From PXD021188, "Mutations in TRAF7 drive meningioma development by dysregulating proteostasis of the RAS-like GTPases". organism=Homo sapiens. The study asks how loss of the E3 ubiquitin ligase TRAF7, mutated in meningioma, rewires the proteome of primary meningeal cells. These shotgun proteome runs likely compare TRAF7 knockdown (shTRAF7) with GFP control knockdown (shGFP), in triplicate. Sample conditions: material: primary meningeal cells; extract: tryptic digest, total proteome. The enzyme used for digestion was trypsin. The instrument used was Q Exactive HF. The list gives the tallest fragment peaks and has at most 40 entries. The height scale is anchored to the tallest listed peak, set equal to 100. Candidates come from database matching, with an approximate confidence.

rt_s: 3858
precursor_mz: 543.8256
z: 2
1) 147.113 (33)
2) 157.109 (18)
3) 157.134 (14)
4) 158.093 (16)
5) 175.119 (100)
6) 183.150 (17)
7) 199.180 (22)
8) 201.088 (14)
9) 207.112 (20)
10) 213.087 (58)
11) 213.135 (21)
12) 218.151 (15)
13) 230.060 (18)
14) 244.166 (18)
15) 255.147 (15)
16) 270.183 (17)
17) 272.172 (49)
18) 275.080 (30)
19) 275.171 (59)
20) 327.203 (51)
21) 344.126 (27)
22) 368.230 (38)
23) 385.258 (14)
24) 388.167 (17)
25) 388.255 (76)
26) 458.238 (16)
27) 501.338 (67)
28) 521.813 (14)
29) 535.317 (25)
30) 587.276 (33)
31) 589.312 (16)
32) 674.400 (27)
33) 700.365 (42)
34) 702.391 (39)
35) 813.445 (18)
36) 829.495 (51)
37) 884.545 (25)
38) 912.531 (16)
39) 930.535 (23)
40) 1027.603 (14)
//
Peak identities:
y_1	175.12
y_3	385.26
y_7	829.50
y_8	930.54
b_5	589.31
b_6	702.39
b_8	912.53
y_1-H2O	157.11
y_1-NH3	158.09
y_3-NH3	368.23
a_6	674.40
precursor-NH3 2+	535.32
Likeliest peptide: RTPAYIPIR, probability 99%
Elemental formula: C50H83N15O12
Mass error: +1.9 ppm
Share of listed intensity explained: 32%
Bond coverage: 5 of 8
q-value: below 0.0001